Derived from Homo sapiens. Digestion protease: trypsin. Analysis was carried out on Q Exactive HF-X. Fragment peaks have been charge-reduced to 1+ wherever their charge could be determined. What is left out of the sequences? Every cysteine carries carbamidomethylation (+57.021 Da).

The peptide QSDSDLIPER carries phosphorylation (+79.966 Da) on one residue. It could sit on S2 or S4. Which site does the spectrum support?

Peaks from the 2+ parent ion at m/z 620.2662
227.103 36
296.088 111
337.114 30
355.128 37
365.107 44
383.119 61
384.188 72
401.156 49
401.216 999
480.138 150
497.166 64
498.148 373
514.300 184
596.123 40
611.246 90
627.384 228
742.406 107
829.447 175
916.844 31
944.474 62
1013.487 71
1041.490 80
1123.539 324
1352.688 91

S2 accounts for y7+ at 829.447 and y8+ at 944.474, which S4 cannot do. With the modification at S2, the peptide reads QS(ph)DSDLIPER.

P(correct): 99%
Identified fragments:
internal PE 227.103
y3-NH3+ 384.188
y3+ 401.216
y4+ 514.300
b5-NH3+ 596.123
y5+ 627.384
y6+ 742.406
y7+ 829.447
y8+ 944.474
y9-H3PO4+ 1013.487